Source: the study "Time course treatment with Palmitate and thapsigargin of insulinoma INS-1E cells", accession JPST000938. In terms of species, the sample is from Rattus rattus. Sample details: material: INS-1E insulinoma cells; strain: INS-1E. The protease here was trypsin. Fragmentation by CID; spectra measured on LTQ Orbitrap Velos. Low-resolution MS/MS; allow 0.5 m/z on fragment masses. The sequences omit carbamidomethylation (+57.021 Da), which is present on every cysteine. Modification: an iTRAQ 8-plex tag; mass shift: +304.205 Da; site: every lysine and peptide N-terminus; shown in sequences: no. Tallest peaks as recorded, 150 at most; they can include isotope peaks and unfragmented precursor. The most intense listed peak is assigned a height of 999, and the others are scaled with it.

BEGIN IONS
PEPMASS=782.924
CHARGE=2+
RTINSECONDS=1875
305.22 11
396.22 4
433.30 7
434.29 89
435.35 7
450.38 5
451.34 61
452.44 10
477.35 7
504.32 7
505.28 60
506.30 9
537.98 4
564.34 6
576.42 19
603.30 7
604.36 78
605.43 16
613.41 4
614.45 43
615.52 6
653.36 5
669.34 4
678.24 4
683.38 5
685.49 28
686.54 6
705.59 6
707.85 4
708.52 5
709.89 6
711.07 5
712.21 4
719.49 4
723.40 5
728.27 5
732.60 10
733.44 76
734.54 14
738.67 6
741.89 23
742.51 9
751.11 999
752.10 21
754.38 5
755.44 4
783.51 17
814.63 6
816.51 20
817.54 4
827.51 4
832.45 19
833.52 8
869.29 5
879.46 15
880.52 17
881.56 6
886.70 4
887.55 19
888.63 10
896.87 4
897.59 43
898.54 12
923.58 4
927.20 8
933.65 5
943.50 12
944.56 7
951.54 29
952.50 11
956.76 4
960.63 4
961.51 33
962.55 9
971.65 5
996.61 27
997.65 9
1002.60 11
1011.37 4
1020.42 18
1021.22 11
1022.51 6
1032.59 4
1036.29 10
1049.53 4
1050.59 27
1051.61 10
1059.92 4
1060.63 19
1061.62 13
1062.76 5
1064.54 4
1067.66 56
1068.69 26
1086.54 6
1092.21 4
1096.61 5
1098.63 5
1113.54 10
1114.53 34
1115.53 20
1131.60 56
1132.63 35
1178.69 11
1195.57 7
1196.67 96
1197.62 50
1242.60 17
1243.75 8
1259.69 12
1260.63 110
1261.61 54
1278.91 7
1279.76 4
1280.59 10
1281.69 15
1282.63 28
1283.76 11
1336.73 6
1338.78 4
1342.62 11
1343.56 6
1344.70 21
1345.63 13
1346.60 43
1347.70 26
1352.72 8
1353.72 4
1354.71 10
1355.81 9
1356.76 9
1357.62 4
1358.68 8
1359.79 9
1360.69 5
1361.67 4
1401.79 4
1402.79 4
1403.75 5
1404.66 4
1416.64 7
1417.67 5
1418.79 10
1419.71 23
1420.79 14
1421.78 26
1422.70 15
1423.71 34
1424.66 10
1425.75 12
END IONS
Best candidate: EAVEM[+15.9949]AYK
Conf.: secure, 99%
Close rivals: -
Calculated mass: 1563.8428 Da
Bonds covered: 7 of 7
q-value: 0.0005
Neutral mass: 1563.833 Da
Stretches of unproven order: none
Labelled peaks:
434.29 → b1+
435.35 → b1+ 13C
451.34 → y1+
452.44 → y1+ 13C
505.28 → b2+
506.30 → b2+ 13C
604.36 → b3+
605.43 → b3+ 13C
614.45 → y2+
615.52 → y2+ 13C
685.49 → y3+
686.54 → y3+ 13C
733.44 → b4+
734.54 → b4+ 13C
951.54 → b6+
952.50 → b6+ 13C
961.51 → y5+
962.55 → y5+ 13C
1114.53 → b7+
1115.53 → b7+ 13C
1131.60 → y7+
1132.63 → y7+ 13C